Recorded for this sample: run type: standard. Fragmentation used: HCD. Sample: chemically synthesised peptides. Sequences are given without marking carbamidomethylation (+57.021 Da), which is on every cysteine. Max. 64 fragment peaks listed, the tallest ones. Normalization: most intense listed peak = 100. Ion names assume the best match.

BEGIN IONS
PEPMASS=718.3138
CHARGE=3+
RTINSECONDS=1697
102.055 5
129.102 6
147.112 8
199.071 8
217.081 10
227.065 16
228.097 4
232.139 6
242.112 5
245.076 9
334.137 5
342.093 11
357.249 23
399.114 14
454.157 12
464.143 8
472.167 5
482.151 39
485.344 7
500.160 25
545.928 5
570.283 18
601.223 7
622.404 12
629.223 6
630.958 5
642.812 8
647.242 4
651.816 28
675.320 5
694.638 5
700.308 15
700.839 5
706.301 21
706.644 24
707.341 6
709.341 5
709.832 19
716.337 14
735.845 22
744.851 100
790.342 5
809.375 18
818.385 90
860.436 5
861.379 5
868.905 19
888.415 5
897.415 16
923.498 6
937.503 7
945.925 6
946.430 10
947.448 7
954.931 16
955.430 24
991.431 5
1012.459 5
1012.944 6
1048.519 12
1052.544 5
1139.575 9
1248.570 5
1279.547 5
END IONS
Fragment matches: 744.85 -> y13 2+, 818.39 -> y14 2+, 651.82 -> y11 2+, 500.16 -> b5-H2O, 955.43 -> y17 2+ isotope, 357.25 -> y3, 735.85 -> y13-H2O 2+, 868.91 -> y15 2+, 809.38 -> y14-H2O 2+, 570.28 -> y10 2+, 227.07 -> b2-H2O, 954.93 -> y17 2+, 897.42 -> y16 2+, 716.34 -> y12 2+, 399.11 -> b4-H2O, 622.40 -> y5, 342.09 -> b3-H2O, 946.43 -> y17-NH3 2+, 217.08 -> a2, 245.08 -> b2, 1139.58 -> y10, 642.81 -> y11-H2O 2+, 147.11 -> y1, 485.34 -> y4, 937.50 -> y8, 945.93 -> y17-H2O 2+, 129.10 -> y1-H2O, 707.34 -> y12-H2O 2+, 1052.54 -> y9, 1012.46 -> y18 2+, 888.42 -> y16-H2O 2+, 102.06 -> a1, 334.14 -> int(FGE)
Putative peptide: EDDGTFGEYSDAEDHKPLK
Confidence: very high, 99%
Molecular formula: C92H133N23O37
Share of listed intensity explained: 68%
Residues whose order the peaks leave open: A12-D14, P17-L18